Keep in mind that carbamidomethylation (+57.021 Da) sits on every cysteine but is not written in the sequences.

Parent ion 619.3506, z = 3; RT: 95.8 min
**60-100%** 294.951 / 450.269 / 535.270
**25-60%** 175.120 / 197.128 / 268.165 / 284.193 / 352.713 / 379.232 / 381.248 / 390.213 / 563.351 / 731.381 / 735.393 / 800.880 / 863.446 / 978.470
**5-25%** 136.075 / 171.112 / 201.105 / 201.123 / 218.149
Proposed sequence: VSLPVALVVDGATVTTDAK
Certainty: very likely, 90%
Chemical formula: C82H142N20O28 | Theoretical neutral mass: 1855.0302 Da | Mass error: -0.1 ppm | Cleavages seen: 4 of 18 | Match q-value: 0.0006 | From protein: Large ribosomal subunit protein bL21 (rplU, P9WHC3) | Residues: 35-53 | Taxon: Mycobacterium tuberculosis | Order not fixed by the main ion series: V1-V9, G11-V14, T15-D17, A18-K19
Ions assigned: 201.12 is y(2)-NH3+, 218.15 is y(2)+, 268.17 is internal-PVA, 284.19 is internal-VAL, 379.23 is b(4)-H2O+, 381.25 is internal-LPVA, 535.27 is y(5)+, 863.45 is y(9)+, 978.47 is y(10)+

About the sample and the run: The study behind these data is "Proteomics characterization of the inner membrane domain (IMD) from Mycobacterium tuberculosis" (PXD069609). The sample analysed here came from Mycobacterium tuberculosis TBR27. Sample details: material: inner membrane domain fraction; medium: Middlebrook 7H9 with OADC. For digestion, trypsin was used. Run on Q Exactive.